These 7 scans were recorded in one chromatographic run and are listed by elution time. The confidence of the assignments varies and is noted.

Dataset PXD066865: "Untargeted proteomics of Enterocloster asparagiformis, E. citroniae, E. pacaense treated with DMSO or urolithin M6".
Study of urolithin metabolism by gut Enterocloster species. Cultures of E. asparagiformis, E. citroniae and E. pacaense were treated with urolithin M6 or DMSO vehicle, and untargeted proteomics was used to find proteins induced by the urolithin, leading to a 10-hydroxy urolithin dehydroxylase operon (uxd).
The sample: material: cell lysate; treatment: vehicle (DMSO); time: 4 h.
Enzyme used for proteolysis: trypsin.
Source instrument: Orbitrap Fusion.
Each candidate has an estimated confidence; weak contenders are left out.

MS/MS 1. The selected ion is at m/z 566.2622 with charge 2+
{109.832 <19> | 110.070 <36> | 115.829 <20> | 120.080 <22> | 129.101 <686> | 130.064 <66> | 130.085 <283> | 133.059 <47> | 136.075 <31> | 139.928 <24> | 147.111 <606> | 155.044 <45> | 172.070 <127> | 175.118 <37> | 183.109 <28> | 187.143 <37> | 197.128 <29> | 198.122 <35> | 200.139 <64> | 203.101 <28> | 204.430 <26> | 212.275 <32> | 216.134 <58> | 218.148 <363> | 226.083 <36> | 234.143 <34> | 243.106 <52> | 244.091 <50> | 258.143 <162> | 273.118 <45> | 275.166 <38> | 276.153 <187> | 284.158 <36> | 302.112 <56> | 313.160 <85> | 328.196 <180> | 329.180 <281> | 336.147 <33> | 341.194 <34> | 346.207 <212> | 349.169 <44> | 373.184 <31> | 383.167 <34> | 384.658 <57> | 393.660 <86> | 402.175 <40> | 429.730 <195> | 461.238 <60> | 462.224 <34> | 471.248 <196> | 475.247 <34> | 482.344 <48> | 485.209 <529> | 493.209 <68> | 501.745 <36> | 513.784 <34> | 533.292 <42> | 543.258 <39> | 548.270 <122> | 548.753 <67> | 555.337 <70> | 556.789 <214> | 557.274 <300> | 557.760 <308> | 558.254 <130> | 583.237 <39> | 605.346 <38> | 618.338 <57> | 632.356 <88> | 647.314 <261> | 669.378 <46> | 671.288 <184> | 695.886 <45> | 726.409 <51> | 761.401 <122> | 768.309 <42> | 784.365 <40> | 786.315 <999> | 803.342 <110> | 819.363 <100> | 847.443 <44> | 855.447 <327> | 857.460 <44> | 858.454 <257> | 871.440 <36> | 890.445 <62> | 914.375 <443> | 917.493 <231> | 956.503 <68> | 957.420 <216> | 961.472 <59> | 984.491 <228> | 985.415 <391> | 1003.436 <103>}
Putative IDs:
1. (fo)-QRGDWDQAK - good, 90%
Ions assigned: 129.101 y1-H2O, 130.085 y1-NH3, 147.111 y1, 200.139 y2-H2O, 218.148 y2, 243.106 b4(2+), 244.091 internal-DQ, 302.112 internal-DW, 313.160 b2, 328.196 y3-H2O, 329.180 y3-NH3, 336.147 b5(2+), 346.207 y3, 384.658 b6-H2O(2+), 393.660 b6(2+), 461.238 y4, 485.209 b4, 493.209 b8(2+), 647.314 y5, 671.288 b5, 768.309 b6-H2O, 786.315 b6, 819.363 y7, 914.375 b7, 957.420 a8, 985.415 b8

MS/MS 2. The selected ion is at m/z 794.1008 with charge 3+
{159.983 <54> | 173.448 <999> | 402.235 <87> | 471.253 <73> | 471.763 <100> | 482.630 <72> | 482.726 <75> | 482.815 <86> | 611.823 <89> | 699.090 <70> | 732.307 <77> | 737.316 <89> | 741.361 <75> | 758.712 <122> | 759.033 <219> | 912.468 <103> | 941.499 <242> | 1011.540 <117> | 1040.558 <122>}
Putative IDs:
1. VEAVKGEQAVQTVVPENAKPASK isolated at M+1 - tentative, 60%
Ions assigned: 402.235 y4, 471.253 y9(2+), 611.823 b12-H2O(2+), 912.468 b9, 941.499 y9, 1011.540 b10, 1040.558 y10

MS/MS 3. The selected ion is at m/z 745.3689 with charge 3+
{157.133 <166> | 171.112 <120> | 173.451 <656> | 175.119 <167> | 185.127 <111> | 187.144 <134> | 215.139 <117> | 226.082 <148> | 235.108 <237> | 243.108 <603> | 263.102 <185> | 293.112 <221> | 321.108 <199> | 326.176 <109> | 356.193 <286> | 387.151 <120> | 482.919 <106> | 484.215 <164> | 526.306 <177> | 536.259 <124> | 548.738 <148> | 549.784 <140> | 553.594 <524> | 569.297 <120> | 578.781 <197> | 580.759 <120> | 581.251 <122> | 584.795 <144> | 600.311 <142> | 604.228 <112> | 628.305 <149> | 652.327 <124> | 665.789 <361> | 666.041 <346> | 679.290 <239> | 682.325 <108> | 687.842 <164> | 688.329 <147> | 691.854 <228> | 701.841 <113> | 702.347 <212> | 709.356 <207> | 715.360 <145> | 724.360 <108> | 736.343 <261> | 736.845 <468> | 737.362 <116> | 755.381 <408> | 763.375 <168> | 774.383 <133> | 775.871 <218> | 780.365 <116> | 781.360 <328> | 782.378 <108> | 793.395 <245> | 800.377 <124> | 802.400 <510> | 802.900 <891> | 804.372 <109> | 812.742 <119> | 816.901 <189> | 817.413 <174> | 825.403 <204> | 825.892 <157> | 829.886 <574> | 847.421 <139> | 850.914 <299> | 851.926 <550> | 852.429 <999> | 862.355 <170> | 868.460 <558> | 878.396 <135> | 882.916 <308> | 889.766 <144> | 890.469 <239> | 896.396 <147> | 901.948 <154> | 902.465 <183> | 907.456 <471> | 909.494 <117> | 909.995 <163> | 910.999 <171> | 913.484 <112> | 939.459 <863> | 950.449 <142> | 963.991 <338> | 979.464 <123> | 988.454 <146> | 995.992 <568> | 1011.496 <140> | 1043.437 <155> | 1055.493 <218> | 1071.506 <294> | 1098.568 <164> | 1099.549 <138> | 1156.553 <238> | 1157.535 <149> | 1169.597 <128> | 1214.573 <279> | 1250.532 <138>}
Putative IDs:
1. NQILDVM(ox)GLSEYREPEAPR isolated at M+1 - good, 90%
Ions assigned: 175.119 y1, 226.082 b2-NH3, 243.108 b2, 326.176 y3-NH3, 356.193 b3, 569.297 y5, 702.347 y12(2+), 775.871 y13(2+), 825.403 y14(2+), 850.914 y15-CH4SO(2+), 882.916 y15(2+), 907.456 y16-CH4SO(2+), 939.459 y16(2+), 995.992 y17(2+)

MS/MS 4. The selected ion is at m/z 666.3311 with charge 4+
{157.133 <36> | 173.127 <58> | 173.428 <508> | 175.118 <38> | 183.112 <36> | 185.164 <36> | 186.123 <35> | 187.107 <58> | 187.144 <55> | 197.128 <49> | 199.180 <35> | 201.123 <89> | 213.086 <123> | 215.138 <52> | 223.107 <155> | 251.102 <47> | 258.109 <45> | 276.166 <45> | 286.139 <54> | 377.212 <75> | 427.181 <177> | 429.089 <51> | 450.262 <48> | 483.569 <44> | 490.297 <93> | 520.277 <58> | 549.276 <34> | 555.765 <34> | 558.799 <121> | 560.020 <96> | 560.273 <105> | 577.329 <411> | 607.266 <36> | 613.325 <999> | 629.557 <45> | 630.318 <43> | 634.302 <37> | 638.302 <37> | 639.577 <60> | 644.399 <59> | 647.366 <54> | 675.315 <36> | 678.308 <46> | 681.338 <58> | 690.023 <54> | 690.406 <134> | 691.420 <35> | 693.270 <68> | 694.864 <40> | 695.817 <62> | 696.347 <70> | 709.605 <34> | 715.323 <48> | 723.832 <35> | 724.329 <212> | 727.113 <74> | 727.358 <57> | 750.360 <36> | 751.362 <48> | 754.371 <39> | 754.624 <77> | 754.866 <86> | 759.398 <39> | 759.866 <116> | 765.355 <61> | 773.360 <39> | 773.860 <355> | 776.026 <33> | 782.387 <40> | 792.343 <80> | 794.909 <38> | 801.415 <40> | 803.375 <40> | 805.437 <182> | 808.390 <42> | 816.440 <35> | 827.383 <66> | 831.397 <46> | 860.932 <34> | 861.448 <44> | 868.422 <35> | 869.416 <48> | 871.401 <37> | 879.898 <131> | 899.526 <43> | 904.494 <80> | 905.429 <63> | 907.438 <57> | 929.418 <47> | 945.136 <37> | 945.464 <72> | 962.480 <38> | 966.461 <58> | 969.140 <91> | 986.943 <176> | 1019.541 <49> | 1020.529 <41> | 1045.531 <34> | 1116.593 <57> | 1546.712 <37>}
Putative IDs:
1. KFEIGRDDQDAN(deam)GVPDVDISITTR - good, 95%
Ions assigned: 175.118 y1, 276.166 b2, 377.212 y3, 427.181 internal-PDVD, 490.297 y4, 558.799 y10(2+), 577.329 y5, 634.302 y23(4+), 638.302 b11(2+), 690.406 y6, 695.817 b12(2+), 715.323 b13-H2O(2+), 724.329 b13(2+), 765.355 b14-NH3(2+), 773.860 b14(2+), 805.437 y7, 871.401 b16-NH3(2+), 879.898 b16(2+), 904.494 y8, 929.418 b17(2+), 966.461 y18(2+), 986.943 b18(2+), 1019.541 y9, 1116.593 y10, 1546.712 b14

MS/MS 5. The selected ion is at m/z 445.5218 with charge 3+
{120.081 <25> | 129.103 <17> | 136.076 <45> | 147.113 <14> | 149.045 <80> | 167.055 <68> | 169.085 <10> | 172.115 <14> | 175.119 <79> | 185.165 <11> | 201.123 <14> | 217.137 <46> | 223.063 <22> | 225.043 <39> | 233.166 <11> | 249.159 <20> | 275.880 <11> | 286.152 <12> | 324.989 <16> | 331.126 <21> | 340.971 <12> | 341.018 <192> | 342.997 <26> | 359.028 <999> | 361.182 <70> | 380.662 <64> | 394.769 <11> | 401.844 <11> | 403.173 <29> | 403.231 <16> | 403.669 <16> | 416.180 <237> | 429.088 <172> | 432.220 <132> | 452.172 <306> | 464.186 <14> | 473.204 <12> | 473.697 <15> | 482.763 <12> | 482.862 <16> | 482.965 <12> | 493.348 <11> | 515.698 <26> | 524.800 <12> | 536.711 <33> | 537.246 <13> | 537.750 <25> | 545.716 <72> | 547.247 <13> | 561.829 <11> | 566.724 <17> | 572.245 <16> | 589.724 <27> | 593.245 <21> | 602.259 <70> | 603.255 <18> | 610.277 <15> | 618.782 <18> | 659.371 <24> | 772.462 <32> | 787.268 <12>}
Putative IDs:
1. MLYGWVDAGER with a calcium ion in place of two protons (+37.947 Da) (unlocalised) - good, 90%
Ions assigned: 136.076 imm. Y, 175.119 y1, 217.137 a2, 286.152 y2-H2O, 361.182 y3, 401.844 y10(3+), 432.220 y4, 464.186 y8(2+), 536.711 y9-H2O(2+), 545.716 y9(2+), 602.259 y10(2+)

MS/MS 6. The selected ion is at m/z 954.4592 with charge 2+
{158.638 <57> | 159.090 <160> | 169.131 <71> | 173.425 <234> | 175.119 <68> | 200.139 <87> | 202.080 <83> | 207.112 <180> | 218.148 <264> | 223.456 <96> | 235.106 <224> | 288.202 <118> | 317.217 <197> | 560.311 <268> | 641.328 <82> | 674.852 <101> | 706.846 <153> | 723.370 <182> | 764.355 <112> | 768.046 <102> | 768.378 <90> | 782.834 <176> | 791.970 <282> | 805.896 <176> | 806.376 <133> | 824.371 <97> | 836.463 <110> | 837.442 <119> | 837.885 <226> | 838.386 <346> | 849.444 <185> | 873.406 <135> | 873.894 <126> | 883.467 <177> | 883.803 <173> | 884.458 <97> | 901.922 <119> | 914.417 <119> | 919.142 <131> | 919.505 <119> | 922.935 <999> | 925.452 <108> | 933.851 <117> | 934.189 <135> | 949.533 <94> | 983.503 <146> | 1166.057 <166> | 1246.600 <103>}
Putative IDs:
1. YAFDEEGKMLYGWVAK isolated at M+1 - good, 90%
Ions assigned: 159.090 imm. W, 200.139 y2-H2O, 207.112 a2, 218.148 y2, 235.106 b2, 317.217 y3, 560.311 y5, 641.328 y11(2+), 723.370 y6, 836.463 y7

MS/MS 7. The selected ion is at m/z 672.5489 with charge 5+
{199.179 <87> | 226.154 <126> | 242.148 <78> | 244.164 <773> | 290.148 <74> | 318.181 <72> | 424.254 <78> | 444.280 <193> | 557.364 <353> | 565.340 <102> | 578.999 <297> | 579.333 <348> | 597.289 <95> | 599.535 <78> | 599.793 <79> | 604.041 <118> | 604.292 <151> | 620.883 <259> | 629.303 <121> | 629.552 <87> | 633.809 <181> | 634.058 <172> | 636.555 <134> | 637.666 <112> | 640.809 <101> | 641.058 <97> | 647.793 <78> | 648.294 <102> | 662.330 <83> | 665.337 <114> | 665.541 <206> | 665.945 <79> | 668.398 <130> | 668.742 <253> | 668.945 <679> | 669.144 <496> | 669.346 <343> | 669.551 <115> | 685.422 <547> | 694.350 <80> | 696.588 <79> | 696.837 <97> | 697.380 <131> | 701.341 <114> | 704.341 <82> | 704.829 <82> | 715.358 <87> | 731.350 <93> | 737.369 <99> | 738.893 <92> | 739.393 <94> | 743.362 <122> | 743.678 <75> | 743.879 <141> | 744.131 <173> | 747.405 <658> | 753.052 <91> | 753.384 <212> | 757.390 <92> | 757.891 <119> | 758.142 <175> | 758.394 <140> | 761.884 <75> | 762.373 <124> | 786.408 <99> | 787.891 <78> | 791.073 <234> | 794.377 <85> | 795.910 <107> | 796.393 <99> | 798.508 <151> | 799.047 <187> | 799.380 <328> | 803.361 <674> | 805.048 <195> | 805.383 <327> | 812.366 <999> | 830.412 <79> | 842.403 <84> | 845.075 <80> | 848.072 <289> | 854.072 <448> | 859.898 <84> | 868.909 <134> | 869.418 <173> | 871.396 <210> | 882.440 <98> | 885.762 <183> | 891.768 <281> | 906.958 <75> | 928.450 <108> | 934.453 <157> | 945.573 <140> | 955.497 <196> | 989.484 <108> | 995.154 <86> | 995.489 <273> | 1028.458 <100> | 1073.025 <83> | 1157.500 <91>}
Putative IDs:
1. ESLHEYTYRVETDIKPEHGQFLQLSIPK isolated at M+1 - good, 90%
Ions assigned: 226.154 y2-H2O, 242.148 internal-LQ, 244.164 y2, 444.280 y4, 557.364 y5, 578.999 y15(3+), 579.333 y15(3+) iso1, 668.398 y6-NH3, 668.742 prec-H2O(5+), 668.945 prec-NH3(5+), 669.144 prec-NH3(5+) iso1, 669.346 prec-NH3(5+) iso2, 669.551 prec-NH3(5+) iso3, 685.422 y6, 738.893 y13-NH3(2+), 739.393 y13-NH3(2+) iso1, 743.362 b18(3+), 747.405 y13(2+), 798.508 y7, 803.361 b13-H2O(2+), 805.048 b20(3+), 805.383 b20(3+) iso1, 812.366 b13(2+), 854.072 b21(3+), 859.898 b14-H2O(2+), 868.909 b14(2+), 869.418 b14(2+) iso1, 891.768 b22(3+), 934.453 b23(3+), 945.573 y8